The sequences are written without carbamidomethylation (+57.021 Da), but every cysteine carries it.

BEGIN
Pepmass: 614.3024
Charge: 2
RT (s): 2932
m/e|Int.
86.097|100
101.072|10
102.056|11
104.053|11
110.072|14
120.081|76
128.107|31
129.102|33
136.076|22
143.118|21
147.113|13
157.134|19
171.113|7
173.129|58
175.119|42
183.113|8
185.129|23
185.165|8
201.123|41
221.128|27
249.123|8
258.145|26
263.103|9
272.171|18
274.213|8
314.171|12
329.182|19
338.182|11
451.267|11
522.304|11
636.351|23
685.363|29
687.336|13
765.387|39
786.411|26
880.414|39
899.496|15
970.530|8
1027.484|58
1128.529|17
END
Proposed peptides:
* VTFDENALYR - secure, 99%
Modified residues: none
Chemical formula: C55H82N14O18
Error: -2.4 ppm
What each peak is: 86.10 = immonium L/I; 102.06 = immonium E; 120.08 = immonium F; 136.08 = immonium Y; 157.13 = int. AL-CO; 173.13 = a2; 175.12 = y1; 183.11 = b2-H2O; 185.13 = int. AL; 201.12 = b2; 221.13 = int. TF-CO; 249.12 = int. TF; 263.10 = int. FD; 338.18 = y2; 451.27 = y3; 522.30 = y4; 636.35 = y5; 765.39 = y6; 880.41 = y7; 1027.48 = y8; 1128.53 = y9

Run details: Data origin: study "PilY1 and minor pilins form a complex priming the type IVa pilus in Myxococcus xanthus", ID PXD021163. The sample comes from Myxococcus xanthus DK 1622. The enzyme used for digestion was trypsin. The instrument in this experiment was Q Exactive.